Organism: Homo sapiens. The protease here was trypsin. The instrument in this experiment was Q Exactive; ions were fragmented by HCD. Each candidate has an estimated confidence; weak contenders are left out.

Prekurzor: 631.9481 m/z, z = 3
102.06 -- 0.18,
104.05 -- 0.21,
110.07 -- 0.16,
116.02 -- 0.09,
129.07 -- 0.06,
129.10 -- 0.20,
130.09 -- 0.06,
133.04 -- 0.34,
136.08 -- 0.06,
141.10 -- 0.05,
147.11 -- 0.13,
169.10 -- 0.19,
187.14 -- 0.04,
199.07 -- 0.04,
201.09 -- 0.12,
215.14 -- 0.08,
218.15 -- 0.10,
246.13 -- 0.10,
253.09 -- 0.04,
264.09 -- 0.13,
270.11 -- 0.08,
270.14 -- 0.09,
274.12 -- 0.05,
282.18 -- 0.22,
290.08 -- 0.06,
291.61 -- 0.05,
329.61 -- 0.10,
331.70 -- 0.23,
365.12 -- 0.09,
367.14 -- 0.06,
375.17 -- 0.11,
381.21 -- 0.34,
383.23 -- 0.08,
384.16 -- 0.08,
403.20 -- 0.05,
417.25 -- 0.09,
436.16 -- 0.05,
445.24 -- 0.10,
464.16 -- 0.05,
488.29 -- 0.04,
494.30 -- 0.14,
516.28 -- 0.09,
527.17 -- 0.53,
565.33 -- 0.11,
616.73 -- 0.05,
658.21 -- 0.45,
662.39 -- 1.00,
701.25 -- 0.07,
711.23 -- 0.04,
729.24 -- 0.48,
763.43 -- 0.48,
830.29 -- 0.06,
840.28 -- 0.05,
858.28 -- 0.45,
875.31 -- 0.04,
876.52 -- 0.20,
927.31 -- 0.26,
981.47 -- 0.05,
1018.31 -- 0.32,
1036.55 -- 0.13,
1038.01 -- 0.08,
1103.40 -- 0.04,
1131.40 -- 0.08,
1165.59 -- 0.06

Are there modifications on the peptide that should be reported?
The answer is yes: deamidation on N2, carbamidomethylation on C4 and carbamidomethylation on C8.

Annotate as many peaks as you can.
imm(E) 102.06
imm(M) 104.05
imm(H) 110.07
y1-H2O 129.10
y1-NH3 130.09
imm(C(cam)) 133.04
imm(Y) 136.08
internal-PA-CO 141.10
y1 147.11
internal-PA 169.10
internal-LT-CO 187.14
internal-AE 201.09
internal-LT 215.14
y2 218.15
internal-C[Carbamidomethyl]L-CO 246.13
b2 253.09
b4++ 264.09
internal-TPA 270.14
internal-C[Carbamidomethyl]L 274.12
internal-PAI 282.18
internal-EC[Carbamidomethyl] 290.08
b5++ 329.61
y6++ 331.70
b6++ 365.12
b3 367.14
internal-C[Carbamidomethyl]LT 375.17
y3 381.21
internal-LTPA 383.23
internal-PAIY 445.24
y4 494.30
internal-PAIYA 516.28
b4 527.17
y5 565.33
b10++ 616.73
b5 658.21
y6 662.39
a6 701.25
b6-H2O 711.23
b6 729.24
y7 763.43
a7 830.29
b7-H2O 840.28
b7 858.28
y8 876.52
b8 1018.31
y9 1036.55
a9 1103.40
b9 1131.40
y10 1165.59

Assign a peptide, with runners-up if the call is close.
HN[Deamidated]NC[Carbamidomethyl]MAEC[Carbamidomethyl]LTPAIYAK [85%]; or HNN[Deamidated]C[Carbamidomethyl]MAEC[Carbamidomethyl]LTPAIYAK [10%]
Same sequence; the site is what is uncertain.

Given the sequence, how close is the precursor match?
Expected m/z 631.9479; deviation +0.3 ppm.

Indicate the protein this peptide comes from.
Creatine kinase S-type, mitochondrial (CKMT2, P17540), residues 60 to 75.